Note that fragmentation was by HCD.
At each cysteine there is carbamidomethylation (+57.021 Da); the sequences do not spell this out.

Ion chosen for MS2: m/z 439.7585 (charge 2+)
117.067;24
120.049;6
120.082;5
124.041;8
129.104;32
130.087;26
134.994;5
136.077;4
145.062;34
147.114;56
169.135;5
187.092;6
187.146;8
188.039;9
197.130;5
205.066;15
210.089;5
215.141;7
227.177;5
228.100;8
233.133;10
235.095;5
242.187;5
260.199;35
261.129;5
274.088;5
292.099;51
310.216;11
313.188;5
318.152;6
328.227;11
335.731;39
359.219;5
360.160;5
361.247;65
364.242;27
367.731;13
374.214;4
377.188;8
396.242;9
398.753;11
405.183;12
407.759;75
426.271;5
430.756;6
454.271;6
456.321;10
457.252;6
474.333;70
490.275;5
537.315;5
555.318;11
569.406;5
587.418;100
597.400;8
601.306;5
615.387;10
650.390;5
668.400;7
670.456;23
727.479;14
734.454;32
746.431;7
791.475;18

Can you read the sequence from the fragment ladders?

The precursor has m/z 439.7585 and charge 2+, which gives a neutral mass of 877.502 Da.

We read the y series from the C-terminus, starting from water plus a proton (19.018):
y1 147.114: +128.096 = K
y2 260.199: +113.085 = L/I
y3 361.247: +101.048 = T
y4 474.333: +113.086 = L/I
y5 587.418: +113.085 = L/I
y6 734.454: +147.036 = M(+15.99)
y7 791.475: +57.021 = G
Going from the last y ion to the whole peptide (MH+): 87.03 = S

b ladder (N-terminus first), start = proton (1.007):
b2 145.062: +144.055 = tentatively G + S, order unknown
b3 292.099: +147.037 = M(+15.99)
b4 405.183: +113.084 = L/I

So the match is SGM(ox)ILTLK, and its mass works out to 877.494 Da. The steps do not tell L from I, so the letters chosen there are not shown by the ladders.

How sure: 0.99
Peak annotations: y5 587.418 | p-CH4SO++ 407.759 | y4 474.333 | y3 361.247 | y1 147.114 | b3 292.099 | y6-CH4SO++ 335.731 | y2 260.199 | b2 145.062 | y6 734.454 | y1-H2O 129.104 | y7-CH4SO++ 364.242 | y1-NH3 130.087 | a2 117.067 | y6-CH4SO 670.456 | y7 791.475 | int. GM(ox) 205.066 | y7-CH4SO 727.479 | y6++ 367.731 | b4 405.183 | b6-CH4SO 555.318 | int. ILT 328.227 | int. ILT-H2O 310.216 | int. M(ox)I-CO 233.133 | y4-H2O 456.321 | y7++ 396.242 | b3-CH4SO 228.100 | int. LT-CO 187.146 | a4 377.188 | int. LT 215.141 | b7-CH4SO 668.400 | p-H2O++ 430.756 | int. GM(ox)I 318.152 | b5-CH4SO 454.271 | int. IL 227.177 | int. LT-H2O 197.130 | int. M(ox)I 261.129 | y2-H2O 242.187 | b3-H2O 274.088 | y5-H2O 569.406 | b6-H2O 601.306 | y6-NH3++ 359.219 | int. M(ox)IL 374.214